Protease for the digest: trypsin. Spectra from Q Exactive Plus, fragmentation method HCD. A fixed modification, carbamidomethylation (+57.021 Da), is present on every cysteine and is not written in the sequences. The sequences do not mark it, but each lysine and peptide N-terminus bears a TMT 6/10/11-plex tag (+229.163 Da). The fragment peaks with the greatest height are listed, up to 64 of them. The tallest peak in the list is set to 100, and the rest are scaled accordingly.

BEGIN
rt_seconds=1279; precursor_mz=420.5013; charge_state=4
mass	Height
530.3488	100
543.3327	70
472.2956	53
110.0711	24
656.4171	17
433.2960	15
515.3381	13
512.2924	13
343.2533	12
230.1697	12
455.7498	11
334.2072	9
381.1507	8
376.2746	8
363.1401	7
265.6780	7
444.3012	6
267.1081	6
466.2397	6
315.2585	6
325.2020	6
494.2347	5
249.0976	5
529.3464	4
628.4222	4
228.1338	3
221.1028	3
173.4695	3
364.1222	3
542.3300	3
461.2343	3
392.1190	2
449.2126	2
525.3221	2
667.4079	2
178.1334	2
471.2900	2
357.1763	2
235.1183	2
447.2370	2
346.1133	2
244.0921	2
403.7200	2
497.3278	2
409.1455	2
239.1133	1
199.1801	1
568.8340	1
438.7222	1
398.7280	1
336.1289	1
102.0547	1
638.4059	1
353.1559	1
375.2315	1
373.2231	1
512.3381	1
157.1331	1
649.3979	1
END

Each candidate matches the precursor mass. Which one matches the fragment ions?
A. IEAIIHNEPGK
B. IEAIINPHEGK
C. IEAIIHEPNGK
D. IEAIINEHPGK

D, sequence IEAIINEHPGK.

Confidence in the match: 99%
Interpreted peaks: 102.0547 is Imm-E; 110.0711 is Imm-H; 228.1338 is internal-IN; 230.1697 is tag ion; 235.1183 is internal-HP; 239.1133 is internal-EH-CO; 244.0921 is internal-NE; 249.0976 is internal-EH-H2O; 265.6780 is y3 2+; 267.1081 is internal-EH; 315.2585 is a1; 334.2072 is y4 2+; 343.2533 is b1; 357.1763 is internal-INE; 363.1401 is internal-NEH-H2O; 376.2746 is y1; 381.1507 is internal-NEH; 398.7280 is y5 2+; 433.2960 is y2; 444.3012 is a2; 447.2370 is y6-NH3 2+; 455.7498 is y6 2+; 472.2956 is b2; 494.2347 is internal-INEH; 512.2924 is y7 2+; 512.3381 is y3-H2O; 515.3381 is a3; 525.3221 is b3-H2O; 530.3488 is y3; 543.3327 is b3; 568.8340 is y8 2+; 628.4222 is a4; 638.4059 is b4-H2O; 649.3979 is y4-H2O; 656.4171 is b4; 667.4079 is y4